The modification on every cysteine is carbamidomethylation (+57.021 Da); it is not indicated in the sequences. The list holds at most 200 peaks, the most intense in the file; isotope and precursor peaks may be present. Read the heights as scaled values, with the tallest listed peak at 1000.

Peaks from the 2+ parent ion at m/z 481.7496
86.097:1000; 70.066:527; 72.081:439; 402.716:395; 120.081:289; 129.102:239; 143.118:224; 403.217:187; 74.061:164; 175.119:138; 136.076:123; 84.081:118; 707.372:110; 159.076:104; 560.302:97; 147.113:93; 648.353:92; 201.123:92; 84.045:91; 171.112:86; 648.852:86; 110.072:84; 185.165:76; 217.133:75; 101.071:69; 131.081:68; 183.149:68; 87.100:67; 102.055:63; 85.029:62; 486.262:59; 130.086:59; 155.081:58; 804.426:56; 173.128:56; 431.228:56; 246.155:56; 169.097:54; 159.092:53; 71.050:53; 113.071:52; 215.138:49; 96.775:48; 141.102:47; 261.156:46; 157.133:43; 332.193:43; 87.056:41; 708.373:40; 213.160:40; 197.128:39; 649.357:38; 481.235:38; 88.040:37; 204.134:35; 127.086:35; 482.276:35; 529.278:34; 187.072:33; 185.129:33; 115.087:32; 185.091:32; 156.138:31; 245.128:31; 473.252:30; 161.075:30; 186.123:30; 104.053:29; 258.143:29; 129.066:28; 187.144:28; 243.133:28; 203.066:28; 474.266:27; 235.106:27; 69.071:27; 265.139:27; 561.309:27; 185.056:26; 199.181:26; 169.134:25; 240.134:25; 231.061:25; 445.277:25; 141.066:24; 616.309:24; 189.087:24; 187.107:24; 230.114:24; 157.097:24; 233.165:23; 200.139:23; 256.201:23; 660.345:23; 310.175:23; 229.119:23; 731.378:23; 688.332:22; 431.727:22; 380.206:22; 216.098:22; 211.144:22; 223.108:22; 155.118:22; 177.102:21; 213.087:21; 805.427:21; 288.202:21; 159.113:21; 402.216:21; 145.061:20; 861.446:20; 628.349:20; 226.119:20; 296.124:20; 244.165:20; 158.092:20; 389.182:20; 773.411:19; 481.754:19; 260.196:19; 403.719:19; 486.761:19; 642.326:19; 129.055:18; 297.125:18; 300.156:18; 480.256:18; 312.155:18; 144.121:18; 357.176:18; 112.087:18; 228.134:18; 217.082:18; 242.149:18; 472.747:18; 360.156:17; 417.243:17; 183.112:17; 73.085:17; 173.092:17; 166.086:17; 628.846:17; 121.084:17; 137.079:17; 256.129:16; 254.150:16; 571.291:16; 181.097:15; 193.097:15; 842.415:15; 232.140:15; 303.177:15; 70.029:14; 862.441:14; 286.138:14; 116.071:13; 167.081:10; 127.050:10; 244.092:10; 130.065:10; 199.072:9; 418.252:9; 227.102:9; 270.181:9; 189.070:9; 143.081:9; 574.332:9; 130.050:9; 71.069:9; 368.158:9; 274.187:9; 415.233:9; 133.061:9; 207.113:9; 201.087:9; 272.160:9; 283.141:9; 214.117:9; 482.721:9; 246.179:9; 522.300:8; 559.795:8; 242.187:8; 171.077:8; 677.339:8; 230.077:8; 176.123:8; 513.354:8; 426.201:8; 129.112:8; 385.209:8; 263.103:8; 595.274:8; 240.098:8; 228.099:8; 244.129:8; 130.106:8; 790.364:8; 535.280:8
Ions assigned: y1 (147.113); y2 (204.134); y3 (261.156); y4 (332.193); y5 (445.277); y6 (560.302); y7 (707.372); y8 (804.426); y8²⁺ (402.716); y9 (861.446); y9²⁺ (431.228); b2 (159.076); b3 (256.129); y1-H2O (129.102); y1-NH3 (130.086); y2-H2O (186.123); y2-NH3 (187.107); y3-NH3 (244.129); b2-H2O (141.066); a1 (74.061); a2 (131.081); a3 (228.134); precursor-H2O²⁺ (472.747); precursor²⁺ (481.754); int. AG-CO (101.071); int. GP-CO (127.086); int. AG (129.066); int. GP (155.081); int. LA-CO (157.133); int. LA (185.129); int. DL-CO (201.123); int. PF-CO (217.133); int. DL (229.119); int. FD-CO (235.106); int. LAG (242.149); int. PF (245.128); int. FD (263.103); int. DLA (300.156); int. DLAG (357.176); int. PFD (360.156); imm(P) (70.066); imm(K-NH3) (84.081); imm(L/I) (86.097); imm(D) (88.040); imm(F) (120.081); imm(P) iso1 (71.069); imm(L/I) iso1 (87.100); imm(F) iso1 (121.084); y8²⁺ iso1 (403.217); y8²⁺ iso2 (403.719); y9²⁺ iso1 (431.727); y6 iso1 (561.309); y7 iso1 (708.373); y8 iso1 (805.427)
Peptide call: TGPFDLAGGK - very high
Mods: none
Molecular formula: C43H67N11O14
Mass error: -2.3 ppm
Intensity explained: 52%
Measured neutral mass: 961.485 Da
Specificity: one end was not made by the enzyme

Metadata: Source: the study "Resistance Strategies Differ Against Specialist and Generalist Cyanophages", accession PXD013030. The digest was prepared with trypsin. Data were collected with HCD fragmentation on Q Exactive.